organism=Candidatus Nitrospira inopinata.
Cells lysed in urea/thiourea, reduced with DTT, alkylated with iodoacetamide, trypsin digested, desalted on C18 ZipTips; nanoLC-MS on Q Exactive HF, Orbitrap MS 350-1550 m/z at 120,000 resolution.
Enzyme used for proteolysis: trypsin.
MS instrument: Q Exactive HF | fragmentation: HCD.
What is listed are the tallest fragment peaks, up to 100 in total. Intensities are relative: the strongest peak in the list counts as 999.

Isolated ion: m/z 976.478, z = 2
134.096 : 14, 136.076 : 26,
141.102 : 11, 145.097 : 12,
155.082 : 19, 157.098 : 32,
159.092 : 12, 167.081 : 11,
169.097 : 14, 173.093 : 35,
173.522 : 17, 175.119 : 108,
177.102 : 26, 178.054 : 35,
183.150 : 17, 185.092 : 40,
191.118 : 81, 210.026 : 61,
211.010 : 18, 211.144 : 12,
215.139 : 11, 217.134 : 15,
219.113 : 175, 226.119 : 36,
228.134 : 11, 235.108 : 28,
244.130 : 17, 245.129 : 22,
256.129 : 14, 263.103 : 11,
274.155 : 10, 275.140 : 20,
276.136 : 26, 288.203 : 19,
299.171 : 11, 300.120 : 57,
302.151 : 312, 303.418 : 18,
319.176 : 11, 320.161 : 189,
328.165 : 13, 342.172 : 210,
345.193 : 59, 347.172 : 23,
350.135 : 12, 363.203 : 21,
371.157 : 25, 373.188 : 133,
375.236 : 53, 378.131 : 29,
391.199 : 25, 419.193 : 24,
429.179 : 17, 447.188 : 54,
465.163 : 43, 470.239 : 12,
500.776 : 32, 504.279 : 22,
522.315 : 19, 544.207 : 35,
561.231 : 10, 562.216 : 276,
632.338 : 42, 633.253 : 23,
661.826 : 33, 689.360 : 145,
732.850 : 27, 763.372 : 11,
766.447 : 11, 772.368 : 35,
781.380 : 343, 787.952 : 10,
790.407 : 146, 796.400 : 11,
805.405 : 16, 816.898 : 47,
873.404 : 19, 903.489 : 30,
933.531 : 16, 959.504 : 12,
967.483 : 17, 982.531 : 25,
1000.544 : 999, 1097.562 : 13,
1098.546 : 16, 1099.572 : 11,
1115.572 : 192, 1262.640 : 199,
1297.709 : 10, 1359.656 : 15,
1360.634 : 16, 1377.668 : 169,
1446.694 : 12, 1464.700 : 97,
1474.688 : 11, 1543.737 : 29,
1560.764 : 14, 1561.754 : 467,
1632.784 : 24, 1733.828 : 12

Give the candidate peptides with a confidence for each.
FATAPSN(deam)FDPLTGGAESIR
Posterior probability: 0.99
Could also be: none close

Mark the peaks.
y10 at 1000.544 | y15 at 1561.754 | y15^2+ at 781.380 | b3-18 at 302.151 | internal-PSN(deam)FD at 562.216 | y12 at 1262.640 | y11 at 1115.572 | b3 at 320.161 | b2 at 219.113 | y13 at 1377.668 | y8 at 790.407 | y7 at 689.360 | b4-18 at 373.188 | y1 at 175.119 | y14 at 1464.700 | a2 at 191.118 | internal-PSN(deam) at 300.120 | internal-PSN(deam)F at 447.188 | y3 at 375.236 | y16^2+ at 816.898 | internal-SN(deam)FD at 465.163 | y6 at 632.338 | internal-PS at 185.092 | internal-ATA-18 at 226.119 | internal-AT at 173.093 | y15-18^2+ at 772.368 | y10^2+ at 500.776 | internal-PS-28 at 157.098 | y9 at 903.489 | y15-18 at 1543.737 | internal-N(deam)FD at 378.131 | internal-N(deam)F-28 at 235.108 | y14^2+ at 732.850 | y10-18 at 982.531 | internal-APSN(deam) at 371.157 | b4 at 391.199 | y16 at 1632.784 | y4 at 504.279 | a4 at 363.203 | internal-AT-18 at 155.082 | y2 at 288.203 | internal-ATA at 244.130 | internal-PL-28 at 183.150 | y13-17 at 1360.634 | y11-17 at 1098.546 | y13-18 at 1359.656 | internal-AP at 169.097 | internal-APS at 256.129 | y11-18 at 1097.562 | b5-18 at 470.239 | internal-PL at 211.144 | y17 at 1733.828 | internal-SN(deam)F at 350.135 | y14-18 at 1446.694 | internal-AT-28 at 145.097 | internal-AP-28 at 141.102 | internal-PS-18 at 167.081 | internal-LT at 215.139 | internal-N(deam)F at 263.103

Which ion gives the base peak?
m/z 1000.544 represents y10, namely the last 10 residues (PLTGGAESIR), charge 1+.